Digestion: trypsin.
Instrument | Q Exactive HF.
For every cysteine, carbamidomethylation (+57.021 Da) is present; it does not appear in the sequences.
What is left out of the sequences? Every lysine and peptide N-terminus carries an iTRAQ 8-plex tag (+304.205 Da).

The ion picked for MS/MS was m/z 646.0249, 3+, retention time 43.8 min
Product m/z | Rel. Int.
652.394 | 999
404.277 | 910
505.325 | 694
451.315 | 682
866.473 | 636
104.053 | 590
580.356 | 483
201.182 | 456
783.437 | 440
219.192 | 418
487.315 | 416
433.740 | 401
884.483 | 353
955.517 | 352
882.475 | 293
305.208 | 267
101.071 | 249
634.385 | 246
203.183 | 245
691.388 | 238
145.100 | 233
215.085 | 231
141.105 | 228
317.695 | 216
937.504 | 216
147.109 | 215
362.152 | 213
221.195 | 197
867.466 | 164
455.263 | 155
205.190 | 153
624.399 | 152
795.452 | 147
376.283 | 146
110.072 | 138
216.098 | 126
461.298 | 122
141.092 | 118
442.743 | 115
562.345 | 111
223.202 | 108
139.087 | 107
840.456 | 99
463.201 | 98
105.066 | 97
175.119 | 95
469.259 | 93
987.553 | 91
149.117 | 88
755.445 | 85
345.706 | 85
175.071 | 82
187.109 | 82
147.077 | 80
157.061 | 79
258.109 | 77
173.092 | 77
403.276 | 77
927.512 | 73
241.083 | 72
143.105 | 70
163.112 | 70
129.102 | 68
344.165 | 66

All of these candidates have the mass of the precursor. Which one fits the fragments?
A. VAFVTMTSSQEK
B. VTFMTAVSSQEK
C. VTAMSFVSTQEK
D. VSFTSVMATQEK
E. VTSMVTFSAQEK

The answer is B. Matches (b and y ions) = 5 for A, 10 for B, 4 for C, 3 for D and 6 for E.

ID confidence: 99%
Fragment annotation:
y1 +K 451.315
y2 +E 580.356
y4 +SQ 795.452
y5 +S 882.475
b1 +V 404.277
b2 +T 505.325
b3 +F 652.394
b4 +M 783.437
b5 +T 884.483
b6 +A 955.517
y2-H2O 562.345
y3-NH3 691.388
y3-H2O^2 345.706
b2-H2O 487.315
b3-H2O 634.385
b5-H2O 866.473
b6-H2O 937.504
a1 376.283
a3 624.399
SS-CO internal 147.077
SS-H2O internal 157.061
TA internal 173.092
SS internal 175.071
SQ internal 216.098
immonium Q 101.071
immonium M 104.053
cleaved tag 305.208